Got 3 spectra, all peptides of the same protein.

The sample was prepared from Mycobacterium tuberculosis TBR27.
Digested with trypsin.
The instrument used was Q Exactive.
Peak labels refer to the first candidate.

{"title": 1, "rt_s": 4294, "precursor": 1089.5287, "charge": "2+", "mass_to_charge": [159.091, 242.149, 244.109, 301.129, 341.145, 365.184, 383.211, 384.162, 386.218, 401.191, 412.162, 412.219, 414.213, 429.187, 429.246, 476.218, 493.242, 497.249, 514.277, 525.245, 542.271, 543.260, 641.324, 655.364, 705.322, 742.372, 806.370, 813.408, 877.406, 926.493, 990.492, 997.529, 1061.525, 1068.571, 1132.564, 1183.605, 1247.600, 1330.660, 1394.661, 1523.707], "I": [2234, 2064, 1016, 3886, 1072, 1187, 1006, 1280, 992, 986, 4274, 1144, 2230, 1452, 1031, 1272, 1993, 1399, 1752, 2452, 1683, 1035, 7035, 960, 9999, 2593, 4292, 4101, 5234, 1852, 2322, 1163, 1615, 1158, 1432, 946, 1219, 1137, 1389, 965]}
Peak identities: {"365.184": "y3", "493.242": "y4", "705.322": "y6", "806.370": "y7", "877.406": "y8", "990.492": "y9", "1061.525": "y10", "1132.564": "y11", "1247.600": "y12", "1394.661": "y13", "1523.707": "y14", "242.149": "b2", "542.271": "b5", "429.246": "y4-CH4SO", "476.218": "y4-NH3", "641.324": "y6-CH4SO", "742.372": "y7-CH4SO", "813.408": "y8-CH4SO", "926.493": "y9-CH4SO", "997.529": "y10-CH4SO", "1068.571": "y11-CH4SO", "1183.605": "y12-CH4SO", "1330.660": "y13-CH4SO", "525.245": "b5-NH3", "514.277": "a5", "244.109": "int GW", "301.129": "int GGW", "341.145": "int PDQ", "414.213": "int GGWL", "429.187": "int QGGW", "159.091": "immonium W"}
Possible sequences:
* IQGGWLEFDAAIATPDQM(ox)AK [very high, 99%]

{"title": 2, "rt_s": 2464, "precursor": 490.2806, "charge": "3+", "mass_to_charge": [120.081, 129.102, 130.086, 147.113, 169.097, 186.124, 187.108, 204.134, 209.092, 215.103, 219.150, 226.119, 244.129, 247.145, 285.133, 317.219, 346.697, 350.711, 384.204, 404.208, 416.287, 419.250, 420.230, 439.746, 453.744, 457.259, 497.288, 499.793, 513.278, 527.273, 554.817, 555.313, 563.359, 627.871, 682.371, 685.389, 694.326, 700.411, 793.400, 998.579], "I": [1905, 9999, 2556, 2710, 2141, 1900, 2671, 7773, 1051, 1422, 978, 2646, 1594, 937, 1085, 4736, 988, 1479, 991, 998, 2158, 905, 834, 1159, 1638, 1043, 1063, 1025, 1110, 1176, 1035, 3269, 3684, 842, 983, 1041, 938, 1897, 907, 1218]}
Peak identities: {"147.113": "y1", "204.134": "y2", "317.219": "y3", "416.287": "y4", "563.359": "y5", "700.411": "y6", "350.711": "y6^2", "998.579": "y9", "499.793": "y9^2", "627.871": "y11^2", "685.389": "y12^2", "457.259": "y12^3", "215.103": "b2", "453.744": "b8^2", "527.273": "b9^2", "129.102": "y1-H2O", "130.086": "y1-NH3", "186.124": "y2-H2O", "555.313": "y10-NH3^2", "187.108": "a2", "219.150": "int FV-CO", "244.129": "int DK", "247.145": "int FV", "285.133": "int HF", "384.204": "int HFV", "497.288": "int LHFV", "120.081": "immonium F"}
Possible sequences:
* VDKQANLHFVIGK [very high, 99%]

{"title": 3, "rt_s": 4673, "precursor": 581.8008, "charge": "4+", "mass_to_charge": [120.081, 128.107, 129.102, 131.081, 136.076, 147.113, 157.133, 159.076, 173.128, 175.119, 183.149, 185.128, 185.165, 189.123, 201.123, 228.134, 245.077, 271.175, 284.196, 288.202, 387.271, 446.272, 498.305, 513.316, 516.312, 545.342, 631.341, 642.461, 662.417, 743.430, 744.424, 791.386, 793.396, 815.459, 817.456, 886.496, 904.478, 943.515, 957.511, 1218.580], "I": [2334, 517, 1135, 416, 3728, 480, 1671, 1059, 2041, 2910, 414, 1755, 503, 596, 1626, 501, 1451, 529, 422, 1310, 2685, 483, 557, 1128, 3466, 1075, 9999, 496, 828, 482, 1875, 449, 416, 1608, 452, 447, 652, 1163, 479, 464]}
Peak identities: {"175.119": "y1", "288.202": "y2", "387.271": "y3", "516.312": "y4", "631.341": "y5", "744.424": "y6", "815.459": "y7", "886.496": "y8", "943.515": "y9", "159.076": "b2", "791.386": "b7", "904.478": "b8", "1218.580": "b11", "271.175": "y2-NH3", "498.305": "y4-H2O", "957.511": "b9-H2O", "131.081": "a2", "157.133": "int LA-CO", "185.128": "int LA", "245.077": "int DE", "120.081": "immonium F", "136.076": "immonium Y"}
Possible sequences:
* ASFDEKLLAENYGAAIDEVLR [very high, 99%]

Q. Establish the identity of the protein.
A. Large ribosomal subunit protein uL1 (rplA, P9WHC7).

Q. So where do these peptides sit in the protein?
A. IQGGWLEFDAAIATPDQMAK (104-123), VDKQANLHFVIGK (165-177), ASFDEKLLAENYGAAIDEVLR (178-198).

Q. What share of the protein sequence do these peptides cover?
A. 54/235 residues (23%).